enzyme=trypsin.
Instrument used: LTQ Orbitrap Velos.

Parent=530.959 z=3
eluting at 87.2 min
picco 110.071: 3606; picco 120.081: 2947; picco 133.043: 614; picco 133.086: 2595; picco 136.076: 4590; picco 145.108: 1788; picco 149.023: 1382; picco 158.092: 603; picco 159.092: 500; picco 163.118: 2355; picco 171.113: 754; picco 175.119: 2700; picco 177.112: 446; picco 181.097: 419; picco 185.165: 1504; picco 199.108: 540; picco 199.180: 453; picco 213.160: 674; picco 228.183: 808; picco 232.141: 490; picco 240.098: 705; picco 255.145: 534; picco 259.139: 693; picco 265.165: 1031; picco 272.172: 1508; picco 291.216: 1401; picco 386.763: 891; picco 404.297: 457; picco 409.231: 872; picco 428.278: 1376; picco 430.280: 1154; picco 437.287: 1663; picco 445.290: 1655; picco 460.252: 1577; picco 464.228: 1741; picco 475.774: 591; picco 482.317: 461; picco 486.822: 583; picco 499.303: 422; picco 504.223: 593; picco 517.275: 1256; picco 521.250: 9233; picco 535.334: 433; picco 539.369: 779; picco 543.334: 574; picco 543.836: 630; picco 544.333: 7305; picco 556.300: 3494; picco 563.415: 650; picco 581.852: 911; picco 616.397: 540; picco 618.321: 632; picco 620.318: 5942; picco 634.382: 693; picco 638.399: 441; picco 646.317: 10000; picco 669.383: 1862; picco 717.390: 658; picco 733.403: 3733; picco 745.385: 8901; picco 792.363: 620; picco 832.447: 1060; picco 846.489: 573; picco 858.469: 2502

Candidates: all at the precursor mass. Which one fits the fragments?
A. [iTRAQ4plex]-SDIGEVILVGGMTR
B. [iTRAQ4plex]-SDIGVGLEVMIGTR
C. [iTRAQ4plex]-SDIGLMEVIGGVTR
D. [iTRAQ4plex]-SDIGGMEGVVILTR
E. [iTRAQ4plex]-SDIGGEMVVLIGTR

A fits best. Match counts for b and y ions: 12 for A, 4 for B, 4 for C, 4 for D and 4 for E.

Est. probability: 99%
Peaks accounted for: 145.108 intact tag; 158.092 y(1)-NH3; 171.113 IG internal; 175.119 y(1); 185.165 VI-CO internal; 213.160 VI internal; 232.141 b(1); 259.139 y(2)-NH3; 460.252 b(3); 464.228 y(4); 504.223 y(5)-NH3; 517.275 b(4); 521.250 y(5); 618.321 a(5); 620.318 y(6); 646.317 b(5); 717.390 a(6); 733.403 y(7); 745.385 b(6); 846.489 y(8); 858.469 b(7)